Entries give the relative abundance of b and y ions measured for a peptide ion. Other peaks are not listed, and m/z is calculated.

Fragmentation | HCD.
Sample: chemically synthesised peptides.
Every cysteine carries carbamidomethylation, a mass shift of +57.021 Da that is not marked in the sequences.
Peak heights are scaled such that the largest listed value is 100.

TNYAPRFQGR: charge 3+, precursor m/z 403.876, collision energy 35
175.12	38	y1
216.10	18	b2
232.14	8	y2
332.19	3	y5++
360.20	5	y3
380.71	87	y6++
416.23	58	y7++
497.76	100	y8++
507.27	21	y4
554.79	49	y9++

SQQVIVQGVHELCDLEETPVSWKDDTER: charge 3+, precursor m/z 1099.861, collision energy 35
175.12	44	y1
216.10	87	b2
344.16	100	b3
405.21	58	y3
443.22	56	b4
518.74	6	y8++
520.24	52	y4
556.31	16	b5
616.80	20	y10++
635.26	30	y5
763.36	35	y6
840.46	6	b8
949.44	24	y7
1036.47	64	y8
1135.54	13	y9
1180.03	8	y19++
1232.59	97	y10
1333.64	19	y11
1462.68	7	y12
1478.74	5	b13
1591.72	10	y13
1704.81	12	y14
1819.83	8	y15

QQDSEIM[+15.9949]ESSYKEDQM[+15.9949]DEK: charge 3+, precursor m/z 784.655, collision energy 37
147.11	42	y1
257.12	8	b2
276.16	100	y2
391.18	40	y3
519.72	6	y8++
538.22	21	y4
666.28	35	y5
688.29	16	y11++
752.81	7	y12++
781.30	30	y6
826.33	11	y13++
843.84	8	b14++
910.35	35	y7
1038.44	28	y8
1288.54	24	y10

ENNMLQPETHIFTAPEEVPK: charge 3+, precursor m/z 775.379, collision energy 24
147.11	1	y1
244.09	6	b2
244.17	14	y2
343.23	2	y3
349.69	2	y6++
358.14	9	b3
489.18	6	b4
602.26	4	b5
634.34	2	y11++
684.86	3	y12++
698.37	7	y6
730.32	4	b6
749.38	2	y13++
769.41	3	y7
797.91	100	y14++
861.94	16	y15++
870.46	7	y8
918.48	38	y16++
984.00	12	y17++
1017.53	9	y9
1041.02	10	y18++
1130.61	3	y10
1267.67	1	y11
1594.81	2	y14

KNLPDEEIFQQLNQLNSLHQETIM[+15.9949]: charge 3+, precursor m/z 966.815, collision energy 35
166.05	100	y1
279.14	31	y2
356.23	19	b3
380.18	6	y3
413.70	2	b7++
470.24	2	b8++
543.78	3	b9++
568.31	7	b5
607.81	5	b10++
637.29	2	y5
671.84	6	b11++
697.35	9	b6
728.38	4	b12++
774.35	11	y6
826.39	20	b7
849.43	4	b14++
887.43	4	y7
939.48	34	b8
974.46	6	y8
1086.55	13	b9
1088.50	10	y9
1214.61	9	b10
1342.66	5	b11
1455.75	2	b12

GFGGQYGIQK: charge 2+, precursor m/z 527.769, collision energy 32
147.11	14	y1
205.10	36	b2
262.12	9	b3
275.17	19	y2
319.14	2	b4
368.70	2	y6++
388.26	6	y3
397.21	1	y7++
425.72	1	y8++
445.28	26	y4
447.20	1	b5
499.26	4	y9++
608.34	33	y5
610.26	1	b6
667.28	1	b7
736.40	6	y6
780.37	1	b8
793.42	17	y7
850.44	100	y8
908.43	1	b9

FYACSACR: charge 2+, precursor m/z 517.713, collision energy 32
175.12	4	y1
311.14	21	b2
327.13	4	y5++
335.15	2	y2
362.65	1	y6++
382.18	4	b3
406.19	4	y3
444.18	2	y7++
493.22	18	y4
653.25	33	y5
724.29	100	y6
887.35	13	y7

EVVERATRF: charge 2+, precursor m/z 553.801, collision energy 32
166.09	14	y1
229.12	50	b2
322.19	5	y2
325.69	52	y5++
328.19	8	b3
423.24	11	y3
439.75	7	y7++
471.26	100	b8++
489.28	64	y8++
494.27	29	y4
613.33	8	b5
785.42	10	b7
878.48	5	y7

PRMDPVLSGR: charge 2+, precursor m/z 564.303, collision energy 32
175.12	9	y1
232.14	2	y2
254.16	10	b2
314.69	1	y6++
319.17	2	y3
385.20	2	b3
405.22	1	b7++
432.26	2	y4
448.74	1	b8++
500.23	85	b4
515.78	4	y9++
597.28	1	b5
628.38	100	y6
696.35	5	b6
743.40	3	y7
809.43	6	b7
874.45	11	y8
896.47	2	b8
953.49	4	b9

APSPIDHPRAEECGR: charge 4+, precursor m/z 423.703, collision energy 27
169.10	17	b2
175.12	7	y1
232.14	1	y2
256.13	3	b3
371.17	8	y9+++
439.20	4	y7++
447.21	8	y11+++
479.56	100	y12+++
486.26	3	b9++
487.73	55	y8++
508.57	75	y13+++
540.92	14	y14+++
556.26	48	y9++
613.77	37	y10++
670.31	16	y11++
718.84	50	y12++
762.35	19	y13++

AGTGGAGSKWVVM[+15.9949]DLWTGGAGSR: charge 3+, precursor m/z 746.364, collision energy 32
129.07	5	b2
175.12	12	y1
230.11	9	b3
287.14	4	b4
344.16	5	b5
415.19	6	b6
447.23	14	y5
486.75	4	b11++
504.25	67	y6
605.30	100	y7
667.31	12	b14++
687.34	8	b9
791.38	98	y8
873.42	9	b10
904.46	15	y9
911.95	12	y17++
972.49	22	b11
1004.49	12	y20++
1019.49	22	y10
1071.56	11	b12
1166.53	9	y11
1265.59	6	y12

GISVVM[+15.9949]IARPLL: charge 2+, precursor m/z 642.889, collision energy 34
132.10	6	y1
171.11	71	b2
245.19	10	y2
258.14	77	b3
342.24	53	y3
357.21	23	b4
415.25	14	y7++
456.28	8	b5
464.79	27	y8++
498.34	55	y4
514.32	1	y9++
520.80	1	b10++
557.84	1	y10++
569.38	100	y5
577.34	1	b11++
603.32	5	b6
682.46	91	y6
716.40	3	b7
787.44	1	b8
829.50	100	y7
928.56	91	y8
943.54	24	b9
1027.63	14	y9
1114.67	29	y10
1153.68	1	b11

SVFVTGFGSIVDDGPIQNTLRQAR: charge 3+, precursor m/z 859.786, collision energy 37
175.12	29	y1
187.11	30	b2
246.16	4	y2
334.18	29	b3
374.21	9	y3
627.36	100	y11++
684.87	35	y12++
742.38	4	y13++
791.92	7	y14++
891.98	6	y16++
920.49	9	y17++
1022.53	15	y19++
1073.06	13	y20++